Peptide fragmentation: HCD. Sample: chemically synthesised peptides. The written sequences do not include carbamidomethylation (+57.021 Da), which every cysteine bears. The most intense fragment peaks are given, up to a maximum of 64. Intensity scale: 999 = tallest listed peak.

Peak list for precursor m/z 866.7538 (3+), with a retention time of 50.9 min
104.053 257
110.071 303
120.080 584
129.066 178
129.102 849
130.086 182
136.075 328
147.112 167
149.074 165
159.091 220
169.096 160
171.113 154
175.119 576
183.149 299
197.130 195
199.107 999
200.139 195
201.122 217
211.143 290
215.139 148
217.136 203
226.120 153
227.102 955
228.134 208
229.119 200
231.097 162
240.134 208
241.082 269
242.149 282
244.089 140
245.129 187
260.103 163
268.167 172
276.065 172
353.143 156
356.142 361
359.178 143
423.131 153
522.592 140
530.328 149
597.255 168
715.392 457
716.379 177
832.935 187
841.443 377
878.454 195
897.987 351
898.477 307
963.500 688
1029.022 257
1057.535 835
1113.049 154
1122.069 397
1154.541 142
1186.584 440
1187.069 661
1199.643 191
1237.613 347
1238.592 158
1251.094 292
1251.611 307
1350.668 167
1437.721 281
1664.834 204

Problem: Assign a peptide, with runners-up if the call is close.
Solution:
* PEEEGMMINISIGYRYPICLGR [99%]

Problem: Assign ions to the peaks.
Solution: 175.119 -> y1+; 715.392 -> y6+; 878.454 -> y7+; 841.443 -> y14++; 897.987 -> y15++; 963.500 -> y16++; 1029.022 -> y17++; 1057.535 -> y18++; 1122.069 -> y19++; 1186.584 -> y20++; 1251.094 -> y21++; 227.102 -> b2+; 356.142 -> b3+; 1237.613 -> y10-NH3+; 1437.721 -> y12-NH3+; 1664.834 -> y14-NH3+; 832.935 -> y14-NH3++; 1113.049 -> y19-H2O++; 199.107 -> a2+; 171.113 -> int. IG; 183.149 -> int. PI-CO; 200.139 -> int. IN-CO; 201.122 -> int. IS; 211.143 -> int. PI; 217.136 -> int. MI-CO; 228.134 -> int. IN; 245.129 -> int. MI; 104.053 -> M immonium; 136.075 -> Y immonium